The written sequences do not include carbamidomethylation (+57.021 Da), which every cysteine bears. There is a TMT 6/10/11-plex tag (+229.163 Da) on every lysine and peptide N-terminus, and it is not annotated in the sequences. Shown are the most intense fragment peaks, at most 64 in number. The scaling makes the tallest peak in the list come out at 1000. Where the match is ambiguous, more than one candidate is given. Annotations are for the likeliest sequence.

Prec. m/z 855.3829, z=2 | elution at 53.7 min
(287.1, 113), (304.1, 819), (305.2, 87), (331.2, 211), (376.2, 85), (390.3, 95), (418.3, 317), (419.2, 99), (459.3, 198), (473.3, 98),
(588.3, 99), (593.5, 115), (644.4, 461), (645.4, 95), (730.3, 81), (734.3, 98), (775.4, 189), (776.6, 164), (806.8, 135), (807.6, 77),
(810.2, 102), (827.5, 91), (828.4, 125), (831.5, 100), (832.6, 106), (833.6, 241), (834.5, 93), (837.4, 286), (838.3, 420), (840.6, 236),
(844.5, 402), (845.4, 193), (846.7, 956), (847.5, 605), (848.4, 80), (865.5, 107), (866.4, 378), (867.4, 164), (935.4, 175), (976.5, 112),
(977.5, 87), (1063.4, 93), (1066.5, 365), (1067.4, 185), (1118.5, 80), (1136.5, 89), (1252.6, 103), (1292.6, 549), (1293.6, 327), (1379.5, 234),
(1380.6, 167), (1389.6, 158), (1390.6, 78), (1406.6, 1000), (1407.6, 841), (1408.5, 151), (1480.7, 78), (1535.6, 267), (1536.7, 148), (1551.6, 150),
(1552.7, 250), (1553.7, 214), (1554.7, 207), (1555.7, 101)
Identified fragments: 304.1 = y2 +ER; 419.2 = y3 +D; 734.3 = y6 +SNN; 848.4 = y7 +N; 935.4 = y8 +S; 1066.5 = y9 +M; 1292.6 = y11 +PE; 1379.5 = y12 +S; 331.2 = b1 +T; 418.3 = b2 +S; 644.4 = b4 +PE; 775.4 = b5 +M; 976.5 = b7 +SN; 1063.4 = b8 +S; 1406.6 = b11 +NND; 1535.6 = b12 +E; 287.1 = y2-NH3; 844.5 = b6-H2O; 1389.6 = b11-NH3; 390.3 = a2; 846.7 = precursor-H2O^2+; 645.4 = b4 13C; 845.4 = b6-H2O 13C; 977.5 = b7 13C; 1067.4 = y9 13C; 1293.6 = y11 13C; 1380.6 = y12 13C; 1390.6 = b11-NH3 13C; 1407.6 = b11 13C; 1536.7 = b12 13C
Plausible peptides:
  TSPEMSNSNNDER (very high, 99%)
Molecular formula: C63[13C]4H109N20[15N]O29S
Precursor error: -0.8 ppm
Intensity explained: 61%
Protein: Telomere-associated protein RIF1 (RIF1, Q5UIP0)

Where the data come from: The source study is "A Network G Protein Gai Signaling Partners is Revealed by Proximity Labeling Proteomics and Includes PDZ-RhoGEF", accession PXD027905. The sample comes from Homo sapiens. Protease: trypsin. Acquisition details: instrument Orbitrap Fusion, fragmentation CID. Expect fragment mass errors of up to 0.5 m/z.